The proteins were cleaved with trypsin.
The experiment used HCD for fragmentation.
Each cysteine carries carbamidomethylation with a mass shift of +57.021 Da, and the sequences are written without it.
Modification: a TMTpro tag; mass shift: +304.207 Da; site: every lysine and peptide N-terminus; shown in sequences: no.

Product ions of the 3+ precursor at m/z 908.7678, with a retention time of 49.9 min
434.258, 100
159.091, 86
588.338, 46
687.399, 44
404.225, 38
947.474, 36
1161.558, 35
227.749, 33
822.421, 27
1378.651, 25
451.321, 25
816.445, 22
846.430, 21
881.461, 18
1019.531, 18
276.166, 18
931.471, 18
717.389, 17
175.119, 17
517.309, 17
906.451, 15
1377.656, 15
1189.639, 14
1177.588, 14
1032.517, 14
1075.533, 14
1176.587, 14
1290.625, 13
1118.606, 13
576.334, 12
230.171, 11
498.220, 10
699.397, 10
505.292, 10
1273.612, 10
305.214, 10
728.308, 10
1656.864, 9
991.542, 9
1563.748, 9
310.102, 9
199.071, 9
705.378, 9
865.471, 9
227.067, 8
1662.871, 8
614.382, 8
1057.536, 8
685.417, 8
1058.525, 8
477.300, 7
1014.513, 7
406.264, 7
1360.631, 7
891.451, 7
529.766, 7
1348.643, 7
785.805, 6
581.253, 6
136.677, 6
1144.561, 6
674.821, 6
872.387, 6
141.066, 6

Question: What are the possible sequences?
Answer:
1) EPGVEDTEWSNTQTEEAIQTR	firm, 99%

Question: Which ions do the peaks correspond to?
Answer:
mz,ion
175.12,y1
276.17,y2
404.23,y3
517.31,y4
717.39,y6
846.43,y7
947.47,y8
1075.53,y9
1176.59,y10
1290.63,y11
1377.66,y12
1563.75,y13
434.26,b1
687.40,b4
816.45,b5
931.47,b6
1032.52,b7
1161.56,b8
1057.54,y9-H2O
1273.61,y11-NH3
1360.63,y12-NH3
1014.51,b7-H2O
406.26,a1
498.22,int. PGVED
159.09,W immonium
305.21,whole tag
1177.59,y10 iso1

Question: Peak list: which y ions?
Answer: y1, y2, y3, y4, y6, y7, y8, y9, y10, y11, y12 and y13.

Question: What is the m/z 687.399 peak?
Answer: The annotation at m/z 687.399 is b4, which stands for the first 4 residues (EPGV), charge 1+.

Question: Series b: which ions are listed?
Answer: b1, b4, b5, b6, b7 and b8.

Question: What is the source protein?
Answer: Serine/threonine-protein kinase VRK1 (VRK1, Q99986), residues 367 to 387.